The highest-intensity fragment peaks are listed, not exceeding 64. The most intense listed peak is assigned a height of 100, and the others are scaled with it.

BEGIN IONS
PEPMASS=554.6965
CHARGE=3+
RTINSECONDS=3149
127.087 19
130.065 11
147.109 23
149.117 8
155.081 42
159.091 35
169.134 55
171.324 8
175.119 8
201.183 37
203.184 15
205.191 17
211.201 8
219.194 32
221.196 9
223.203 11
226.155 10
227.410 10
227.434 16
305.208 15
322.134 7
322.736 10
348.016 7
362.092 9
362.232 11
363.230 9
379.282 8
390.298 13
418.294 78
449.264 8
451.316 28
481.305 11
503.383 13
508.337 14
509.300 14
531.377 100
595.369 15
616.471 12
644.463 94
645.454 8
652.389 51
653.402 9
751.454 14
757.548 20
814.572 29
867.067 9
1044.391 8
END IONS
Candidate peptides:
1) [iTRAQ8plex]-ILLLGPVGSGK[iTRAQ8plex] (prob. 99%)
PTMs: an iTRAQ 8-plex tag on the N-terminus and an iTRAQ 8-plex tag on K11
Formula: C63[13C]14H136N18[15N]2O19
Cleavages seen: 10 of 10
Taxon: Capra hircus
What each peak is: internal GP-CO = 127.087, internal GP = 155.081, a1 = 390.298, b1 = 418.294, y1 = 451.316, a2 = 503.383, y2 = 508.337, b2 = 531.377, y3 = 595.369, a3 = 616.471, b3 = 644.463, y4 = 652.389, y5 = 751.454, b4 = 757.548, b5 = 814.572

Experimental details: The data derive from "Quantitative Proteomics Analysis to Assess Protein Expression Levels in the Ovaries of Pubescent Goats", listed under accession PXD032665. The sample was sourced from Capra hircus. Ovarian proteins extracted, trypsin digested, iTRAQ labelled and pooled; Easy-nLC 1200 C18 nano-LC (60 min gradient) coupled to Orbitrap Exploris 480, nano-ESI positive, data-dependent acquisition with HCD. Recorded for this sample: strain: Anhui white goat; material: ovary; itraq mix: prepubertal and pubertal ovaries. The proteins had been digested by trypsin.